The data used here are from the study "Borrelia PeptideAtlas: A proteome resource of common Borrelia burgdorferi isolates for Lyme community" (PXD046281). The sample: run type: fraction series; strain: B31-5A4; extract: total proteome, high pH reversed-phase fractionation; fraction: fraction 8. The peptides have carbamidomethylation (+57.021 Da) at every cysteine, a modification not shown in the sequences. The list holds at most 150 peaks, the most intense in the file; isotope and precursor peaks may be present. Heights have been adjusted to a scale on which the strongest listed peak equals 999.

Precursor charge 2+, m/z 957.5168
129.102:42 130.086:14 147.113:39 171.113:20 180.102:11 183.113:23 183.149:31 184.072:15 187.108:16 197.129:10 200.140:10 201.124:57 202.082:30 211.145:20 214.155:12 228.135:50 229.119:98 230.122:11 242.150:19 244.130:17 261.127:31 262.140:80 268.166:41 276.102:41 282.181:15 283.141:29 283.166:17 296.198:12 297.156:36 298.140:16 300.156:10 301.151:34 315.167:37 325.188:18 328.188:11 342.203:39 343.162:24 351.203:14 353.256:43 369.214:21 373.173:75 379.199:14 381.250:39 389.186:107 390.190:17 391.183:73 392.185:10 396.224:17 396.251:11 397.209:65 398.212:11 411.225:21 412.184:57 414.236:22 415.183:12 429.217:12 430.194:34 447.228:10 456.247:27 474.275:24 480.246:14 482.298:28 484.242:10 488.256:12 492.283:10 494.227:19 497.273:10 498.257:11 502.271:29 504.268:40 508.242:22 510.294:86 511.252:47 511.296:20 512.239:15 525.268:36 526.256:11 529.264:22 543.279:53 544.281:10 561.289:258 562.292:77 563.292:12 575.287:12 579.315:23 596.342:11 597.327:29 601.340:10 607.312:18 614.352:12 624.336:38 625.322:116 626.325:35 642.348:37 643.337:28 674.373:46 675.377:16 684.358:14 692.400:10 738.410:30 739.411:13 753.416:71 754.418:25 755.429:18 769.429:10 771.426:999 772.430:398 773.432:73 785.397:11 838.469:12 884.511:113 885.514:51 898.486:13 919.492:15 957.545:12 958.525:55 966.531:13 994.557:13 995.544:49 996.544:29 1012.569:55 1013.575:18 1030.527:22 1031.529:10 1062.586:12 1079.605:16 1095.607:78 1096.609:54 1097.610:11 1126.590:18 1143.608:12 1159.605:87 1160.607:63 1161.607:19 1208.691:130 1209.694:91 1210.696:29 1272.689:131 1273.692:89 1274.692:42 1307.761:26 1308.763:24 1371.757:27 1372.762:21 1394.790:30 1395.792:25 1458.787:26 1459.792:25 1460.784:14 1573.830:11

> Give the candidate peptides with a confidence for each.
LDLNSVLM[+15.9949]QIPIGLEDK
Assignment confidence: 99%
Other candidates: none close

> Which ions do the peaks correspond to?
129.102 is y1-H2O; 130.086 is y1-NH3; 147.113 is y1; 171.113 is int(IG); 183.149 is int(IP-CO); 184.072 is int(NS-H2O); 187.108 is int(SV); 200.140 is int(LN-CO); 201.124 is a2; 202.082 is int(NS); 211.145 is int(IP); 214.155 is int(QI-CO); 228.135 is int(LN); 229.119 is b2; 230.122 is b2+i; 242.150 is int(QI); 244.130 is y2-H2O; 261.127 is int(LM[+15.9949]); 262.140 is y2; 268.166 is int(PIG); 276.102 is int(M[+15.9949]Q); 283.141 is int(NSV-H2O); 297.156 is int(LNS-H2O); 300.156 is int(GLE); 301.151 is int(NSV); 315.167 is int(LNS); 342.203 is b3; 343.162 is int(DLN); 373.173 is y3-H2O; 381.250 is int(IPIG); 389.186 is int(LM[+15.9949]Q); 390.190 is int(LM[+15.9949]Q)+i; 391.183 is y3; 392.185 is y3+i; 414.236 is int(LNSV); 415.183 is int(GLED); 430.194 is int(DLNS); 447.228 is int(SVLM[+15.9949]); 456.247 is b4; 488.256 is int(VLM[+15.9949]Q); 502.271 is int(LM[+15.9949]QI); 504.268 is y4; 510.294 is int(PIGLE); 511.296 is int(PIGLE)+i; 525.268 is b5-H2O; 526.256 is b5-NH3; 543.279 is b5; 544.281 is b5+i; 561.289 is y5; 562.292 is y5+i; 563.292 is y5+2i; 614.352 is a6; 624.336 is b6-H2O; 625.322 is b6-NH3; 626.325 is b6-NH3+i; 642.348 is b6; 674.373 is y6; 675.377 is y6+i; 738.410 is b7-NH3; 739.411 is b7-NH3+i; 753.416 is y7-H2O; 754.418 is y7-H2O+i; 755.429 is y7-H2O+2i; 771.426 is y7; 772.430 is y7+i; 773.432 is y7+2i; 838.469 is b8-CH4SO; 884.511 is y8; 885.514 is y8+i; 966.531 is b9-CH4SO; 994.557 is y9-H2O; 995.544 is y9-NH3; 996.544 is y9-NH3+i; 1012.569 is y9; 1013.575 is y9+i; 1030.527 is b9; 1031.529 is b9+i; 1079.605 is b10-CH4SO; 1095.607 is y10-CH4SO; 1096.609 is y10-CH4SO+i; 1097.610 is y10-CH4SO+2i; 1126.590 is b10-NH3; 1143.608 is b10; 1159.605 is y10; 1160.607 is y10+i; 1161.607 is y10+2i; 1208.691 is y11-CH4SO; 1209.694 is y11-CH4SO+i; 1210.696 is y11-CH4SO+2i; 1272.689 is y11; 1273.692 is y11+i; 1274.692 is y11+2i; 1307.761 is y12-CH4SO; 1308.763 is y12-CH4SO+i; 1371.757 is y12; 1372.762 is y12+i; 1394.790 is y13-CH4SO; 1395.792 is y13-CH4SO+i; 1458.787 is y13; 1459.792 is y13+i; 1460.784 is y13+2i